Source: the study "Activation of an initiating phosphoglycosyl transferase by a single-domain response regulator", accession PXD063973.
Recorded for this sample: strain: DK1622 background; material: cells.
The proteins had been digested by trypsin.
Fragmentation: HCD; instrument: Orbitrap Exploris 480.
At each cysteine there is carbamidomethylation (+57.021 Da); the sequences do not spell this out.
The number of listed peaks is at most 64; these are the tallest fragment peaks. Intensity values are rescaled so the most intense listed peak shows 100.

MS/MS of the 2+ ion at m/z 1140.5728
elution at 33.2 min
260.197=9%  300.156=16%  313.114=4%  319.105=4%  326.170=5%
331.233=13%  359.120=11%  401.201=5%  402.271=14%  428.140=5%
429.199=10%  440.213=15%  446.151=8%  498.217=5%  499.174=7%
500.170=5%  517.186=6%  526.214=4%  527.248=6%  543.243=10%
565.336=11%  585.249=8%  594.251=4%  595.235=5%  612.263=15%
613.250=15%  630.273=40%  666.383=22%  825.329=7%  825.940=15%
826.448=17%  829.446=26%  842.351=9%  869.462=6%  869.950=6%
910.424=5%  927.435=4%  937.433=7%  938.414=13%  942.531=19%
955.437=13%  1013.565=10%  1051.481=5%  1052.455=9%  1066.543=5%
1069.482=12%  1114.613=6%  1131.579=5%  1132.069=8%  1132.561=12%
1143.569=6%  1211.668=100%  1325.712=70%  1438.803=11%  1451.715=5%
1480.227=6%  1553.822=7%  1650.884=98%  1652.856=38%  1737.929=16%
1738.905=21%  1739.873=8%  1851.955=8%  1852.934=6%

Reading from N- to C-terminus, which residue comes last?
K, that is, lysine.

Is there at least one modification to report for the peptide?
Nope.

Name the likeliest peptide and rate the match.
1. ALDENSPDINPTALYTYAAIK (confidence 99%)

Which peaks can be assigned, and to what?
[(260.20, "y2"), (331.23, "y3"), (402.27, "y4"), (565.34, "y5"), (666.38, "y6"), (829.45, "y7"), (942.53, "y8"), (1013.57, "y9"), (1114.61, "y10"), (1211.67, "y11"), (1325.71, "y12"), (1438.80, "y13"), (1553.82, "y14"), (1650.88, "y15"), (825.94, "y15(2+)"), (869.46, "y16(2+)"), (1851.96, "y17"), (300.16, "b3"), (429.20, "b4"), (543.24, "b5"), (630.27, "b6"), (842.35, "b8"), (955.44, "b9"), (1069.48, "b10"), (1451.72, "b14"), (526.21, "b5-17"), (612.26, "b6-18"), (613.25, "b6-17"), (825.33, "b8-17"), (937.43, "b9-18"), (938.41, "b9-17"), (1052.46, "b10-17"), (401.20, "a4"), (1131.58, "parent-18(2+)"), (1132.07, "parent-17(2+)"), (326.17, "int(PDI)"), (359.12, "int(DEN)"), (440.21, "int(PDIN)"), (446.15, "int(DENS)"), (826.45, "y15(2+) M+1")]

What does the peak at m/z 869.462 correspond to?
That peak, m/z 869.462, is y16(2+): the last 16 residues (SPDINPTALYTYAAIK), charge 2+.